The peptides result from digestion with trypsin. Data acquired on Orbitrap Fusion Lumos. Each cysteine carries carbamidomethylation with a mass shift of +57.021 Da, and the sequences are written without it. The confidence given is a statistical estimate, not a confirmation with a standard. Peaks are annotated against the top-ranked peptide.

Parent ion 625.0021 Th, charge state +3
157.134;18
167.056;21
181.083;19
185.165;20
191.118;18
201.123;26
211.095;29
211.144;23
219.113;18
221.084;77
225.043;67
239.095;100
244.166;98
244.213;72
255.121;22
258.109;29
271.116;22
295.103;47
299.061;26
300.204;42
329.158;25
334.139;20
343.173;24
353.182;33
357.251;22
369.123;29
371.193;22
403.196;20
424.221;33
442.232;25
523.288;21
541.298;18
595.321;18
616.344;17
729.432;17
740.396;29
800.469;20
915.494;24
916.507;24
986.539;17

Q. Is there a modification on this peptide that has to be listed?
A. No modification to report.

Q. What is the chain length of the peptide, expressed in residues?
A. It has 17 residues.

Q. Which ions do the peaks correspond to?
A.
244.166 y2
357.251 y3
616.344 y5
729.432 y6
800.469 y7
915.494 y8
986.539 y9
258.109 b2
371.193 b3
442.232 b4
541.298 b5
740.396 b7
353.182 b3-H2O
424.221 b4-H2O
523.288 b5-H2O
334.139 int. FAD

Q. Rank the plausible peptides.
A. EQLAVQAFADALCVIPK, probability 0.99

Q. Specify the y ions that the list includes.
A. y2, y3, y5, y6, y7, y8 and y9.

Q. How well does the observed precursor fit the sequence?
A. Calculated m/z 625.0011 implies an error of +1.6 ppm.

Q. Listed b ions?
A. b2, b3, b4, b5 and b7.

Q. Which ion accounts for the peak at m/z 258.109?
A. The ion b2 accounts for m/z 258.109: the first 2 residues (EQ), charge 1+.